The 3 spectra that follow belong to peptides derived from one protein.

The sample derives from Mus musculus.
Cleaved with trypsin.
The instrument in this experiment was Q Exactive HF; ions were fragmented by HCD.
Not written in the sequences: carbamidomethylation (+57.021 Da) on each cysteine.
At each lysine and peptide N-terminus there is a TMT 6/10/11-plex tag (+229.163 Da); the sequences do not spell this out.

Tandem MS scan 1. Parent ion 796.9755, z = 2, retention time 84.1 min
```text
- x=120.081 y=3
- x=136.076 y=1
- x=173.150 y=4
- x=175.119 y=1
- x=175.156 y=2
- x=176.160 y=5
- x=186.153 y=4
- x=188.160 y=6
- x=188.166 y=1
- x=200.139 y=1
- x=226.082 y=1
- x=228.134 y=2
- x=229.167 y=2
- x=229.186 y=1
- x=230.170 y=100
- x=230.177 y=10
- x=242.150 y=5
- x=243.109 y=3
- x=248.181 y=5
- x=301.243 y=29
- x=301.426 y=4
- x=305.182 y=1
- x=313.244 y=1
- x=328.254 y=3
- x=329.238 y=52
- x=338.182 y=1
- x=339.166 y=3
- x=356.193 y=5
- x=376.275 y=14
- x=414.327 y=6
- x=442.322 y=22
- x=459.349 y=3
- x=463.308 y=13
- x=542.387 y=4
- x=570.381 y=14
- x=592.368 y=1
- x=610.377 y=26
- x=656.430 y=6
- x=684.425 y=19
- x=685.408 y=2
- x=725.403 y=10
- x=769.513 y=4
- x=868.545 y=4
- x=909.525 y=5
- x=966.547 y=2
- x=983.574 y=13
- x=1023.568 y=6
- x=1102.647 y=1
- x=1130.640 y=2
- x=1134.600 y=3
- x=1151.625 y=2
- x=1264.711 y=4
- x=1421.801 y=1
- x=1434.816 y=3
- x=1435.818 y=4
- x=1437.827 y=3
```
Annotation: 376.28: y1+; 463.31: y2+; 610.38: y3+; 725.40: y4+; 909.53: y6+; 1023.57: y7+; 1151.63: y8+; 1264.71: y9+; 329.24: b1+; 442.32: b2+; 570.38: b3+; 684.43: b4+; 868.55: b6+; 983.57: b7+; 1130.64: b8+; 592.37: y3-H2O+; 1134.60: y8-NH3+; 966.55: b7-NH3+; 301.24: a1+; 414.33: a2+; 542.39: a3+; 656.43: a4+; 1102.65: a8+; 200.14: internal NL-CO; 228.13: internal NL; 242.15: internal IQ; 243.11: internal QN; 356.19: internal IQN; 120.08: imm. F; 230.17: whole tag
Match: VIQNLAN(+0.98)FSK
How sure: 0.99

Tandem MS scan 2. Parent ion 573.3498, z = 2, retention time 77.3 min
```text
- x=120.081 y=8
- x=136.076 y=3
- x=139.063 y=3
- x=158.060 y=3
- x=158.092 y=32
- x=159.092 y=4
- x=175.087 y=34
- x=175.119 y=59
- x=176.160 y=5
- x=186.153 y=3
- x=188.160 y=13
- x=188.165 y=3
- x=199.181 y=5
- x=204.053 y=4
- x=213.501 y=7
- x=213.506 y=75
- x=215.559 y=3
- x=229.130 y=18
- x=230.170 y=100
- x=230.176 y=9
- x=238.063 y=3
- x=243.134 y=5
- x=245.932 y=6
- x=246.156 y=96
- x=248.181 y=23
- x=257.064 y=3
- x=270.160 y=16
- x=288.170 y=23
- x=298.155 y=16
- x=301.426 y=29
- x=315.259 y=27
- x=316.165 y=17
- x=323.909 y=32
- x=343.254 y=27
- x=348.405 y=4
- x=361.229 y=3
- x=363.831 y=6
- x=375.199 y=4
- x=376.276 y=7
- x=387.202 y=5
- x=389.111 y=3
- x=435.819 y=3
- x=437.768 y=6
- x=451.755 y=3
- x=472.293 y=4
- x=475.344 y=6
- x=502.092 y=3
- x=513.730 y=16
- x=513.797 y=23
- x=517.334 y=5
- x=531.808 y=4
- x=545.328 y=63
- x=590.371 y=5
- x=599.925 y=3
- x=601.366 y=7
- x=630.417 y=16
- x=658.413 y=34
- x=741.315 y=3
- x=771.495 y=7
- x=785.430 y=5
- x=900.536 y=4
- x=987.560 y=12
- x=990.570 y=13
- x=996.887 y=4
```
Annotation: 175.12: y1+; 246.16: y2+; 375.20: y3+; 601.37: y5+; 343.25: b1+; 545.33: b2+; 658.41: b3+; 771.50: b4+; 900.54: b5+; 158.09: y1-NH3+; 229.13: y2-NH3+; 785.43: y6-H2O+; 315.26: a1+; 517.33: a2+; 630.42: a3+; 243.13: internal IE; 288.17: internal W(+15.99)I-CO; 316.17: internal W(+15.99)I; 159.09: imm. W; 230.17: whole tag
Match: LW(+15.99)IIEAR
How sure: 0.90

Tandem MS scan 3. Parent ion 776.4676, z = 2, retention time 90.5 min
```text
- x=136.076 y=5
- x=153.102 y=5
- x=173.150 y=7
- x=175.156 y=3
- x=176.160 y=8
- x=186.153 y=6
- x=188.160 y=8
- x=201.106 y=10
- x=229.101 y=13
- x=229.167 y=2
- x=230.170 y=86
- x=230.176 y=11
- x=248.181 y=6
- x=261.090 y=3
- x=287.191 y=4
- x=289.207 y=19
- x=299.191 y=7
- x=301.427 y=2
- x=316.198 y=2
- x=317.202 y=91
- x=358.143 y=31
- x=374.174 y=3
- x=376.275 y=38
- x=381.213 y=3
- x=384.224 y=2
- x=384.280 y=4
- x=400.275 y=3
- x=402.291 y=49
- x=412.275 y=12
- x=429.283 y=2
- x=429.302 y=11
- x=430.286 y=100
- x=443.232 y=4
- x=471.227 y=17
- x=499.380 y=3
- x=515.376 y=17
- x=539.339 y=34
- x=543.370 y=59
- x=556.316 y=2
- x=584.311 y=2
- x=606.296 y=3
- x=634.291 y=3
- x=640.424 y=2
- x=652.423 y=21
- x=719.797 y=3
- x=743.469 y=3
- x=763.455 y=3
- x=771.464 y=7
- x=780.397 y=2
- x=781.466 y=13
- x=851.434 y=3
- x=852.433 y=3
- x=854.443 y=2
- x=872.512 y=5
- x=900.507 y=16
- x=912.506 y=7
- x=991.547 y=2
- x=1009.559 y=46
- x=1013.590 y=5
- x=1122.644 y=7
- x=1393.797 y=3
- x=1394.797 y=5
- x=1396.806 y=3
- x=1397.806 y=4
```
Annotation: 376.28: y1+; 539.34: y2+; 652.42: y3+; 781.47: y4+; 912.51: y5+; 1009.56: y6+; 1122.64: y7+; 317.20: b1+; 430.29: b2+; 543.37: b3+; 640.42: b4+; 771.46: b5+; 900.51: b6+; 1013.59: b7+; 763.46: y4-H2O+; 991.55: y6-H2O+; 412.28: b2-H2O+; 289.21: a1+; 402.29: a2+; 515.38: a3+; 743.47: a5+; 872.51: a6+; 201.11: internal PM-CO; 229.10: internal PM; 261.09: internal ME; 358.14: internal PME; 374.17: internal MEL; 471.23: internal LPME; 634.29: internal PMELY; 136.08: imm. Y; 230.17: whole tag
Match: SILPMELYK
How sure: 0.99

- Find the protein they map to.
  Ras/Rap GTPase-activating protein SynGAP (Syngap1, F6SEU4).

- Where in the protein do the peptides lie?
  LWIIEAR (266-272), SILPMELYK (410-418), VIQNLANFSK (629-638).

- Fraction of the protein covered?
  The protein has 1340 residues and they cover 26 of them (2%).